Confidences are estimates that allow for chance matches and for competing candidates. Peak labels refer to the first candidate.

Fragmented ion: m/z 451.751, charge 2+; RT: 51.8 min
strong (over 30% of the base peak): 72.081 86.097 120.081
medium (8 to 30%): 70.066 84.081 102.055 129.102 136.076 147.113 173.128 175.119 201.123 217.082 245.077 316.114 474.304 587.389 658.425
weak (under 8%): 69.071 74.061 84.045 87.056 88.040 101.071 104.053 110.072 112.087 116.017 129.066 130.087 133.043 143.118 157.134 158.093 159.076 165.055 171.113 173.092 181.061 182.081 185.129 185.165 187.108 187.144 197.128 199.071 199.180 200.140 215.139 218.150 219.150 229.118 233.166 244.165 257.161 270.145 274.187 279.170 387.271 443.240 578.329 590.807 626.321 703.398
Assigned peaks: 86.097 -> immonium L/I | 72.081 -> immonium V | 245.077 -> b(2) | 217.082 -> a(2) | 658.425 -> y(6) | 474.304 -> y(4) | 175.119 -> y(1) | 587.389 -> y(5) | 173.128 -> internal-LS-CO | 201.123 -> internal-LS | 316.114 -> b(3) | 102.055 -> immonium E | 84.045 -> immonium E-H2O | 157.134 -> internal-AL-CO | 88.040 -> a(1) | 443.240 -> parent-NH3²⁺ | 185.129 -> internal-AL | 387.271 -> y(3) | 158.093 -> y(1)-NH3 | 112.087 -> immonium R-NH3 | 257.161 -> y(2)-NH3 | 274.187 -> y(2)
First choice: DEALSLVR 99%
Elemental formula: C38H67N11O14
Bond coverage: 6 of 7
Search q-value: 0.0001
Observed mass: 901.487 Da

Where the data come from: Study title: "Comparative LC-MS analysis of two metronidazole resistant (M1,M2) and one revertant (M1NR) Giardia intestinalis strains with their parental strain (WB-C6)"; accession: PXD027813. The sample under study is from Giardia lamblia ATCC 50803. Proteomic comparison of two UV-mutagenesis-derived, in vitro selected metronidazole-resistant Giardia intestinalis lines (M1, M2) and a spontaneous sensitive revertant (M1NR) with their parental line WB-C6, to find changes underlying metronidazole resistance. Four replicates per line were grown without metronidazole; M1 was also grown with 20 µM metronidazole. The sample: material: trophozoite cells; medium: TYI-S-33; strain: WB-C6; genotype: parental, metronidazole sensitive. Protein digestion was performed with trypsin. Fragmentation: HCD; instrument: Q Exactive Plus.